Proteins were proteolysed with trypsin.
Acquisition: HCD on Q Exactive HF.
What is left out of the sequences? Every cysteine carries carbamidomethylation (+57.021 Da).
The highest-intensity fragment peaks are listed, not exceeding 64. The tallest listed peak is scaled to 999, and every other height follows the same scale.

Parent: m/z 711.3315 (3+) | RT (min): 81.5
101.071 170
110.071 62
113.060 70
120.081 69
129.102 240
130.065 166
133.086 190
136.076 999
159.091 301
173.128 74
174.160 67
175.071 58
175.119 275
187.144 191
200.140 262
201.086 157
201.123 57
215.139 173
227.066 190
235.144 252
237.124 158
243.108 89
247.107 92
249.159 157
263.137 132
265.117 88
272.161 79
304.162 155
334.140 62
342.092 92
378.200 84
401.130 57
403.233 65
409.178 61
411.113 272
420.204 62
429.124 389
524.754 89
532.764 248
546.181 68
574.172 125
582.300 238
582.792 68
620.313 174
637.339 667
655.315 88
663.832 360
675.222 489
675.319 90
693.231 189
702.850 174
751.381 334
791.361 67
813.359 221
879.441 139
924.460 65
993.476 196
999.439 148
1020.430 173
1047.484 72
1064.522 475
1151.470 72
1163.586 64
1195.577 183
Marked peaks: [(175.119, "y1 +R"), (304.162, "y2 +E"), (403.233, "y3 +V"), (637.339, "y5 +PH"), (751.381, "y6 +N"), (879.441, "y7 +Q"), (993.476, "y8 +N"), (1064.522, "y9 +A"), (532.764, "y9^2"), (1163.586, "y10 +V"), (582.300, "y10^2"), (663.832, "y11^2 +Y"), (227.066, "b2 +(pyro)-QD"), (342.092, "b3 +D"), (429.124, "b4 +S"), (693.231, "b6 +YT"), (620.313, "y5-NH3"), (1047.484, "y9-NH3"), (655.315, "y11-NH3^2"), (411.113, "b4-H2O"), (574.172, "b5-H2O"), (675.222, "b6-H2O"), (401.130, "a4"), (187.144, "int. TL-CO"), (215.139, "int. TL"), (235.144, "int. YV-CO"), (237.124, "int. YT-CO"), (243.108, "int. NQ"), (247.107, "int. YT-H2O"), (263.137, "int. YV"), (265.117, "int. YT"), (378.200, "int. YTL"), (101.071, "Imm-Q"), (110.071, "Imm-H"), (136.076, "Imm-Y")]
Candidates, best first: {"(pyro)-QDDSYTLYVANQNPHVER": "90%"}
Modifications: cyclisation to pyroglutamate on the N-terminus
Elemental formula: C92H134N26O33
Mass error: +5.6 ppm
Backbone bonds with an ion: 14 of 17
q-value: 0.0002
Precursor neutral mass: 2130.973 Da
Order taken from the database: Q1-D2, Y5-T6, P14-H15